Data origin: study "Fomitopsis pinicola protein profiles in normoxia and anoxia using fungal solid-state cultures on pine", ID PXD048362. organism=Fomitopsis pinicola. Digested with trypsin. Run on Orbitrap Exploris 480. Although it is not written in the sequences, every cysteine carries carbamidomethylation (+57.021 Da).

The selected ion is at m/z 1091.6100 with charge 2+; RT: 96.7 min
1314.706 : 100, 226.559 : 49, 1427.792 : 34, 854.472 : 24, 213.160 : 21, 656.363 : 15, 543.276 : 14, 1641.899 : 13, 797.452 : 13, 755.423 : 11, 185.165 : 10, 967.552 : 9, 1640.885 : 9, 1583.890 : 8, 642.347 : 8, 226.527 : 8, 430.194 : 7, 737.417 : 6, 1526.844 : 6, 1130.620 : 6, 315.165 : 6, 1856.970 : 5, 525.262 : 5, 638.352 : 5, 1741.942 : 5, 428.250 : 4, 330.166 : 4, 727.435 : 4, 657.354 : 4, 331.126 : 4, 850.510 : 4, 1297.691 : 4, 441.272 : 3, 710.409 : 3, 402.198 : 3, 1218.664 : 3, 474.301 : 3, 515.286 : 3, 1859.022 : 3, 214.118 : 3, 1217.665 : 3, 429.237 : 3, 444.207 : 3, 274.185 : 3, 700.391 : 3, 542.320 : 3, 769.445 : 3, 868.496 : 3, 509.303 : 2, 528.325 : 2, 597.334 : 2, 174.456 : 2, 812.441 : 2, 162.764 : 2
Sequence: IVIDTGGVLPSYLGPPESIRV [99%]
PTMs: none | Theoretical neutral mass: 2181.2045 Da | Precursor mass error: +0.4 ppm | Matched intensity: 73% | Bond coverage: 16 of 20 | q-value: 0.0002 | From protein: Glycoside hydrolase family 115 protein (DAEQUDRAFT_766616, A0A165PCC5) | Position in protein: 978-998
Ions assigned: {"274.185": "y2", "474.301": "y4", "700.391": "y6", "797.452": "y7", "854.472": "y8", "967.552": "y9", "1130.620": "y10", "1217.665": "y11", "1314.706": "y12", "1427.792": "y13", "1526.844": "y14", "1583.890": "y15", "1640.885": "y16", "1741.942": "y17", "1856.970": "y18", "213.160": "b2", "441.272": "b4", "542.320": "b5", "656.363": "b7", "755.423": "b8", "1297.691": "y12-17", "812.441": "y16-17^2+", "638.352": "b7-18", "737.417": "b8-18", "850.510": "b9-18", "185.165": "a2", "727.435": "a8", "214.118": "int(GGV)", "315.165": "int(TGGV)", "330.166": "int(IDT)", "331.126": "int(DTGG)", "429.237": "int(VIDT)", "1218.664": "y11 isotope", "1641.899": "y16 isotope"}